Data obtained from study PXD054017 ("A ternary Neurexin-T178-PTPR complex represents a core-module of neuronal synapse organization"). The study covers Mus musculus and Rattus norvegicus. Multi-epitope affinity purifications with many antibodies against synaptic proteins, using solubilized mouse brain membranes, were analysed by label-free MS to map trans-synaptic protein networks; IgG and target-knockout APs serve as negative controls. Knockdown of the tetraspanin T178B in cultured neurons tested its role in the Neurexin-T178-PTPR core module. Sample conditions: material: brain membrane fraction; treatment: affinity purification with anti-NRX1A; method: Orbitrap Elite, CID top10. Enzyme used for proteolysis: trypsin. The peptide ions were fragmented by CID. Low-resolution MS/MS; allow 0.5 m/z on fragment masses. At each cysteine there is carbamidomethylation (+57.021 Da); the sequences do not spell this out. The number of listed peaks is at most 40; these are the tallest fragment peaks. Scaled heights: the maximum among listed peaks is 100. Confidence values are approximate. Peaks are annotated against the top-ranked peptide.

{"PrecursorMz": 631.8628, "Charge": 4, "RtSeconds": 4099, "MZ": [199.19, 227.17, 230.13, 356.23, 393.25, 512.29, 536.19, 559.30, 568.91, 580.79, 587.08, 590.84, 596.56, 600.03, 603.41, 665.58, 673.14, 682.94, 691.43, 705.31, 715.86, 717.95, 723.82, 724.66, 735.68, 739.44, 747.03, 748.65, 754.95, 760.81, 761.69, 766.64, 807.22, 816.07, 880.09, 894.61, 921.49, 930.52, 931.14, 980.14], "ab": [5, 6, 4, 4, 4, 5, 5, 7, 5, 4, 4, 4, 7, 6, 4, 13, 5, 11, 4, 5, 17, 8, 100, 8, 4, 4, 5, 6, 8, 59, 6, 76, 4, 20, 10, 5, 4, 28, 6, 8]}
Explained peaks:
715.86 y14^2
816.07 y16^2 +VT
880.09 y17^2 +Q
930.52 y18^2 +T
980.14 y19^2 +V
723.82 y21^3 +PL
227.17 b2 +LL
356.23 b3 +E
894.61 b8
717.95 y21-H2O^3
748.65 b7-H2O
199.19 a2
665.58 b6 or y13^2
766.64 b7 or y15^2
Match: LLEPLVTQVTTLVNTSNKGPSGKK - 90%
PTMs: none
Elemental formula: C111H194N30O36
Precursor error: -2.0 ppm
Bond coverage: 7 of 23
Precursor neutral mass: 2523.422 Da
Stretches of unproven order: P4-L5, V9-T10, T11-K24